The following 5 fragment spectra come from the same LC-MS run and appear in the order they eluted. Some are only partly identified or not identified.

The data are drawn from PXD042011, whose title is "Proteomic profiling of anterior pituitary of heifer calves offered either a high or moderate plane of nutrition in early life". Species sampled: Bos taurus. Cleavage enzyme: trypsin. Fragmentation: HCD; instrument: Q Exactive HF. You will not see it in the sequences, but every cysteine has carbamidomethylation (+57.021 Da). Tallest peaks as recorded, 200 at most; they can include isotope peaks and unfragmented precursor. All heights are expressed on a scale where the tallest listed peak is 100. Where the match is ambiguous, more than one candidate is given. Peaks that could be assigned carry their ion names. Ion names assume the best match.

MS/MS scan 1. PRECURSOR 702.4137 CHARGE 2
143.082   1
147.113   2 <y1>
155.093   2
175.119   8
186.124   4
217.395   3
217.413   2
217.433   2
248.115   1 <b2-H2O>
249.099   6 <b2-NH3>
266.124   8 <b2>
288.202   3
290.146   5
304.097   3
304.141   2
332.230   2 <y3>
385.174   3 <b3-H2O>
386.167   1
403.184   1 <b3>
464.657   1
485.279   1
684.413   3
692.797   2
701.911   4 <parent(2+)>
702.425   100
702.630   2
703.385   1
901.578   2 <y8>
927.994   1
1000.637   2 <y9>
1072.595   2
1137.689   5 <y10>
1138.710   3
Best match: HQHVIETLIGKK via the M+1 peak [0.90]
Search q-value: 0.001

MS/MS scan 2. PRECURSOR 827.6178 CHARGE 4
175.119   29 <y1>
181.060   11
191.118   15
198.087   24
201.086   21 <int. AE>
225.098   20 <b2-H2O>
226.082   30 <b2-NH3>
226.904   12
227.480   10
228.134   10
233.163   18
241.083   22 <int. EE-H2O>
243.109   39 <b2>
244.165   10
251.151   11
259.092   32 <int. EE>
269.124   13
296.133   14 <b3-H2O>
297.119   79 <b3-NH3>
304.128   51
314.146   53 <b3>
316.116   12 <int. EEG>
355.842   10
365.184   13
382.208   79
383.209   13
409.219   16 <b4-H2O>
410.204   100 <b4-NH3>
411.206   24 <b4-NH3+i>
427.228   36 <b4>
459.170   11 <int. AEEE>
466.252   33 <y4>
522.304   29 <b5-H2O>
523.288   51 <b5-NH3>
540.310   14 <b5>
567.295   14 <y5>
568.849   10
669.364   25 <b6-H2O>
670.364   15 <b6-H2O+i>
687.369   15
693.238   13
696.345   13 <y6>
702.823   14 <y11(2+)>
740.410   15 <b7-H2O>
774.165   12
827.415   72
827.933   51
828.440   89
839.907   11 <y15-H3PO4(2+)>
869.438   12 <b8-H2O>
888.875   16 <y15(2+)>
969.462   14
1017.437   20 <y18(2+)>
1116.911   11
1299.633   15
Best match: QNALLFAEEEEGEAGAEDKRS[Phospho]QEETPGHR [0.70]

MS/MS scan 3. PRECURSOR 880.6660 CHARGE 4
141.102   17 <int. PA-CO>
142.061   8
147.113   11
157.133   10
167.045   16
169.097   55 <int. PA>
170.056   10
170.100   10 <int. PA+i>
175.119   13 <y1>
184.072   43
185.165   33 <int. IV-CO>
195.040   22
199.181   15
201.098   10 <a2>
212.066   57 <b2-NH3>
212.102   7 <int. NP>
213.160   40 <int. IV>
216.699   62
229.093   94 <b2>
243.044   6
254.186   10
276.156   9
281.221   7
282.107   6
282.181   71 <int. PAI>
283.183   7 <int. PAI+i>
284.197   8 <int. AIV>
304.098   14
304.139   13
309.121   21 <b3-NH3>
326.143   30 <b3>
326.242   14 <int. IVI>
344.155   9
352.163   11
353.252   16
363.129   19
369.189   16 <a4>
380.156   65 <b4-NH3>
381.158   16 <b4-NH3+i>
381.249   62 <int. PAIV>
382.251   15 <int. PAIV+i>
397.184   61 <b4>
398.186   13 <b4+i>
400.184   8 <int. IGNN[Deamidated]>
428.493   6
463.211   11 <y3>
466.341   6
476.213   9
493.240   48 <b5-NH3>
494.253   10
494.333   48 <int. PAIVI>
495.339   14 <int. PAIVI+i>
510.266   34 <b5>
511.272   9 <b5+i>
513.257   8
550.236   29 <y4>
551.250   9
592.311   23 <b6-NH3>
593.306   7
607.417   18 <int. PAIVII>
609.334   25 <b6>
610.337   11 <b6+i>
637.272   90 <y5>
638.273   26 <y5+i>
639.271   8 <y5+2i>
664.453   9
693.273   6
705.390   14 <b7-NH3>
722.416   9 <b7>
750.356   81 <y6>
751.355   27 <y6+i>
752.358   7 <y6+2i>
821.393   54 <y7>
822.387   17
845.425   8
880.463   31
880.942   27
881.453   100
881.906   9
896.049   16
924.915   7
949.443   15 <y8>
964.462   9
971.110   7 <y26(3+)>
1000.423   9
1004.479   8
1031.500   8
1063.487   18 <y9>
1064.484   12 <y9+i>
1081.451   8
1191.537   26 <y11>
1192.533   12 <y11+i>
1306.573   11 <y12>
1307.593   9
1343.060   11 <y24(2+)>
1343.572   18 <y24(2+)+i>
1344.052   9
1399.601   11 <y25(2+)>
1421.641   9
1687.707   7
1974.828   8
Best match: NNPAIVIIGNN[Deamidated]GQIHYDHQNDGANQALSSCQR [0.65] / NNPAIVIIGN[Deamidated]NGQIHYDHQNDGANQALSSCQR [0.15] / NNPAIVIIGNNGQIHYDHQN[Deamidated]DGANQALSSCQR [0.15]
Localization is not certain.

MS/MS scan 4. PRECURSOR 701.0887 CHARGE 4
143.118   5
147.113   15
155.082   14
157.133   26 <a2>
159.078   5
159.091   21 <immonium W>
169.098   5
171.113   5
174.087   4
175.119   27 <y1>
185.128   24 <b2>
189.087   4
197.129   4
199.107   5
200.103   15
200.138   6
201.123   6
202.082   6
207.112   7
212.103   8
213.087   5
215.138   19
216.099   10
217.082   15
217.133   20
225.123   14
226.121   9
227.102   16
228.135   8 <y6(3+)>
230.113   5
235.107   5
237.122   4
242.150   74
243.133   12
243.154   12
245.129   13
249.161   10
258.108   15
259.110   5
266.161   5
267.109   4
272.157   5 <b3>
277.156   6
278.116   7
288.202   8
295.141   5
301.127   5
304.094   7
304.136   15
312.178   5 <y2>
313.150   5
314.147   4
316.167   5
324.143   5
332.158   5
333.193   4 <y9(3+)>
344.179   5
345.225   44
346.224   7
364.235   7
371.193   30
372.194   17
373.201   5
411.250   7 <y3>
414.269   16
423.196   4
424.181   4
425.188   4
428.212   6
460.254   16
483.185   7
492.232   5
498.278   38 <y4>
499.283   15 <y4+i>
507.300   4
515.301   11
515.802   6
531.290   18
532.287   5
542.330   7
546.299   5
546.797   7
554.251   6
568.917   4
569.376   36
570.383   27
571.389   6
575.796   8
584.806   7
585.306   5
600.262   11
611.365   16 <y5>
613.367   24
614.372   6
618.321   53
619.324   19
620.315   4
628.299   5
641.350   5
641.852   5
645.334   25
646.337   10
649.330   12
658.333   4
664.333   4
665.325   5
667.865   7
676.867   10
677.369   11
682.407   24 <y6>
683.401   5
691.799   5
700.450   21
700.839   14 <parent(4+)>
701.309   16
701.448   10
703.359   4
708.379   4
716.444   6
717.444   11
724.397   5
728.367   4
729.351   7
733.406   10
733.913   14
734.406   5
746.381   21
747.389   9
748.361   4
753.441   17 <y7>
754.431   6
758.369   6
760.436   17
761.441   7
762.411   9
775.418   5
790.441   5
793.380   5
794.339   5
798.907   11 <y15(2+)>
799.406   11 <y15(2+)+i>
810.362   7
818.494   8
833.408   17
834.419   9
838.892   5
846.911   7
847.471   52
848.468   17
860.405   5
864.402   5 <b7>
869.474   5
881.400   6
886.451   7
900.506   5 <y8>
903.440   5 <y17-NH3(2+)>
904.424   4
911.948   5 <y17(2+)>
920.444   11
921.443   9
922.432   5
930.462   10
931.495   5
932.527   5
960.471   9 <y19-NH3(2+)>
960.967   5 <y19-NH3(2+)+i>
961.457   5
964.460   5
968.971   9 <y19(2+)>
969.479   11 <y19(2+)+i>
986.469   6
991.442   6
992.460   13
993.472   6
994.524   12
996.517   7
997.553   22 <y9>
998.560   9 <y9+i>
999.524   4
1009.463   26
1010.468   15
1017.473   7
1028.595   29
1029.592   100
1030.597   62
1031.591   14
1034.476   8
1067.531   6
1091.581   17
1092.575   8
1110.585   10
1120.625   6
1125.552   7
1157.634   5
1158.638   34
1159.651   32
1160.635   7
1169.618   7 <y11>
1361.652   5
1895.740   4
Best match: LASEYNWGGPEPSDKGDPFAALSVHR via the M+1 peak [0.90]
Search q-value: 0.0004

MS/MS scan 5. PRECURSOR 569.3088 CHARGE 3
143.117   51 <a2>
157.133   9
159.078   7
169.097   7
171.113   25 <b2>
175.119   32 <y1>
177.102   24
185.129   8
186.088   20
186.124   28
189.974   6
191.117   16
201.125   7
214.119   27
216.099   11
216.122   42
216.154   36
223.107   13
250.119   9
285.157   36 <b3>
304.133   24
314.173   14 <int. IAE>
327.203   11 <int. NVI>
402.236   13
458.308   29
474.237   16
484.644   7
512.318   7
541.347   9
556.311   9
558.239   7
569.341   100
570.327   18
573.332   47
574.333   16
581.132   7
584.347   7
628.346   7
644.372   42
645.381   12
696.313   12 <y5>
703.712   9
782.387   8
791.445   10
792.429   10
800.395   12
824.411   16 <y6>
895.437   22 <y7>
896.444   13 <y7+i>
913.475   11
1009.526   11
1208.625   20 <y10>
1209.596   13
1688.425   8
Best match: VANVIAEIAKNEFMR via the M+1 peak [0.99]
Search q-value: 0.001